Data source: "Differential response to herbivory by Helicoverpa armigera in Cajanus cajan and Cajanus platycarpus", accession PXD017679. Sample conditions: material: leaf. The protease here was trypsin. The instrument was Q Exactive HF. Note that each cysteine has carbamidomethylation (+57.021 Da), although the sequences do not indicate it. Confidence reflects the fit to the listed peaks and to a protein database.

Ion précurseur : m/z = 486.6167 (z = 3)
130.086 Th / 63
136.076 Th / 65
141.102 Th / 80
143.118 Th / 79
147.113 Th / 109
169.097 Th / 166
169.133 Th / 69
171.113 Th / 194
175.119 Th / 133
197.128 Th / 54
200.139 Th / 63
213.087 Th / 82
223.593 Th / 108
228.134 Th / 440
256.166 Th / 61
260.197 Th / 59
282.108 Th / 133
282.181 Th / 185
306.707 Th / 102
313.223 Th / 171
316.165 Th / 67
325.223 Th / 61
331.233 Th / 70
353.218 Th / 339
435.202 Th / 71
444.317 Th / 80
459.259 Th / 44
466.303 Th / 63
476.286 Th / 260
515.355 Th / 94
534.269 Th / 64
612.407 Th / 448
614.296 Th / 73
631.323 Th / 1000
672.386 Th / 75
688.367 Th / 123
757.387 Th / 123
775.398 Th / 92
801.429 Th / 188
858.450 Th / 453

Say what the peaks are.
147.11 y1 +K, 260.20 y2 +I, 331.23 y3 +A, 444.32 y4 +L, 515.36 y5 +A, 612.41 y6 +P, 306.71 y6++, 476.29 b4, 688.37 b6 +PD, 775.40 b7 +S, 130.09 y1-NH3, 313.22 y3-H2O, 459.26 b4-NH3, 757.39 b7-H2O, 256.17 internal ALA, 282.18 internal PAL, 353.22 internal APAL, 466.30 internal PALAI, 136.08 imm(Y)

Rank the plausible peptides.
{"KLYAPDSAPALAIK": 0.99}

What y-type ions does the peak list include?
y1, y2, y3, y4, y5 and y6.

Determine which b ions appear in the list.
b4, b6 and b7.

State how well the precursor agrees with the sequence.
That is an error of -0.5 ppm, since the calculated m/z is 486.6169.